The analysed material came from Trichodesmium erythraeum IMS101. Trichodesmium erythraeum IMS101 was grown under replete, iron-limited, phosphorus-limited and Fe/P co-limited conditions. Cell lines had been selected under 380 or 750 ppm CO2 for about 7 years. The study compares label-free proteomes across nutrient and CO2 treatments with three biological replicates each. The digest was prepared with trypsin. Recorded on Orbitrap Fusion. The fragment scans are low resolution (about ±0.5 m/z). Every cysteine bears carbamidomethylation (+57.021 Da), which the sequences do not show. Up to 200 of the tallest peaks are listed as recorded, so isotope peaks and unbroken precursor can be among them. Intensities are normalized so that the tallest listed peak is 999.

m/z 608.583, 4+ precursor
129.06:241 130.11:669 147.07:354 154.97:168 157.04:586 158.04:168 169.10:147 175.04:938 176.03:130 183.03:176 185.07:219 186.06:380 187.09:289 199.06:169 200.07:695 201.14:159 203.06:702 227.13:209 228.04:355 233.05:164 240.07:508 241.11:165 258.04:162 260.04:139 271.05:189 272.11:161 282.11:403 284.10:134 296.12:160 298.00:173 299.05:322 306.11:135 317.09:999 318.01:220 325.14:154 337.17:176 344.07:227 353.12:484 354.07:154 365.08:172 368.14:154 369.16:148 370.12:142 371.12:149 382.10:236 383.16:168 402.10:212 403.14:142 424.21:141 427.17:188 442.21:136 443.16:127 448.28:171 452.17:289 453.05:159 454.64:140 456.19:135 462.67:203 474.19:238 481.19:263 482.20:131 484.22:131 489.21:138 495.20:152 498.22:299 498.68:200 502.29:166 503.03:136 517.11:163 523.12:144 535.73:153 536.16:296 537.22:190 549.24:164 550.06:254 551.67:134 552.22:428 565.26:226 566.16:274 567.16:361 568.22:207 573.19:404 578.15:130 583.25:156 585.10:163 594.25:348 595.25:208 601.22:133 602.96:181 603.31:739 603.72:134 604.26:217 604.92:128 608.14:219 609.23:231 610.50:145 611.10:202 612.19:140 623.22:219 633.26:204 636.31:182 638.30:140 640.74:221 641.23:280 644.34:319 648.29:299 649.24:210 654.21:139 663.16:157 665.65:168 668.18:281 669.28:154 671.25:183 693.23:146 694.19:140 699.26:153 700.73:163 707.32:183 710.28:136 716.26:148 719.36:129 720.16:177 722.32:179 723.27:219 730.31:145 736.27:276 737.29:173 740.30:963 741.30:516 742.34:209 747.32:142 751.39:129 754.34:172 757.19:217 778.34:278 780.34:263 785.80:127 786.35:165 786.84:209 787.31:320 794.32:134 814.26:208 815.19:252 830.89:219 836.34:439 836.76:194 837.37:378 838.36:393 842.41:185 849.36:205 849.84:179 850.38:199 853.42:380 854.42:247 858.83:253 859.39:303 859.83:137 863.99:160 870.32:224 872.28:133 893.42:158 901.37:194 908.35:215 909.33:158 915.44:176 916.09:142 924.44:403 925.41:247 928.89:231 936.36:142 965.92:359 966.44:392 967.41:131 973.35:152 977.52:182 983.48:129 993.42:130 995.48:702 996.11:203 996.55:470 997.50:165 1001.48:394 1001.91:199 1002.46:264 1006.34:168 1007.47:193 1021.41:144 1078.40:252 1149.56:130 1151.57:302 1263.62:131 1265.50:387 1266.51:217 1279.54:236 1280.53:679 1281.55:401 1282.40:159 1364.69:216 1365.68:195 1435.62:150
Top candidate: MANLATIGSHAVNGVAALHTELLK
Confidence in the match: confident, 99%
Modifications: none; Theoretical neutral mass: 2430.3053 Da; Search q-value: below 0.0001; Protein match: Alpha-1,4 glucan phosphorylase (Tery_3694, Q10YB9); Precursor neutral mass: 2430.303 Da; Residues the ladder does not order: M1-A2, T6-I7, G8-S9, H10-A11, G14-V15, E21-L22
Peak identities:
147.07	y1
175.04	a2
203.06	b2
260.04	y2
299.05	b3-H2O
317.09	b3
484.22	y4-H2O or b5-NH3
502.29	y4
573.19	y17^3
603.31	y5
633.26	y12^2
640.74	b13^2
644.34	y19^3 or b20^3
722.32	y6-H2O
723.27	y6-NH3
740.30	y6
741.30	y6 isotope
754.34	b16^2 or b8-H2O
787.31	y15^2
853.42	y7
854.42	y7 isotope
858.83	y17^2
859.39	b9
915.44	y18^2 or b19^2
924.44	y8
925.41	y8 isotope
966.44	y19^2
977.52	y9-H2O
995.48	y9
1001.48	y20^2
1151.57	y11
1265.50	y12
1266.51	y12 isotope
1280.53	b13
1281.55	b13 isotope
1364.69	y13
1365.68	y13 isotope